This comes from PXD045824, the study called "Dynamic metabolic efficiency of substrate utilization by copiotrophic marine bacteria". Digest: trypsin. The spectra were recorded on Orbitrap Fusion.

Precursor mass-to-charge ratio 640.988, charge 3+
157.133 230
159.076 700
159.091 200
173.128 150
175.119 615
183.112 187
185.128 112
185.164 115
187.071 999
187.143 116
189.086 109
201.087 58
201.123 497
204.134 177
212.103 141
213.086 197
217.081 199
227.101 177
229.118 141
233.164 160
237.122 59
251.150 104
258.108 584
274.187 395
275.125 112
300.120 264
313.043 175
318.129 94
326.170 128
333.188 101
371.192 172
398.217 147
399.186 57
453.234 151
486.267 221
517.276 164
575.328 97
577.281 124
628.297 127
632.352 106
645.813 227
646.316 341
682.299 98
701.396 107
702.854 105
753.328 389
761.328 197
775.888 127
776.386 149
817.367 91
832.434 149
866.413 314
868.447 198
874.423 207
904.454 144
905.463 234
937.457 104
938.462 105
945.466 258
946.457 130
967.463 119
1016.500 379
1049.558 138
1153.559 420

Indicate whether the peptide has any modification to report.
No, none.

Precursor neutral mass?
1919.942 Da. Working: subtract the proton mass 1.00728 from the m/z, then multiply by 3.

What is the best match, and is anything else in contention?
DAALFLHHAALDEVQDR [99%]

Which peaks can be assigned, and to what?
175.119  y1
517.276  y4
646.316  y5
874.423  y7
945.466  y8
1016.500  y9
1153.559  y10
577.281  y10(2+)
645.813  y11(2+)
775.888  y13(2+)
832.434  y14(2+)
187.071  b2
258.108  b3
371.192  b4
905.463  b8
453.234  b8(2+)
702.854  b13(2+)
159.076  a2
157.133  int. AL-CO
185.128  int. AL
201.123  int. LD-CO
229.118  int. LD
251.150  int. LH
275.125  int. HH
398.217  int. FLH
776.386  y13(2+) iso1

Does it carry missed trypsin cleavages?
The peptide contains none.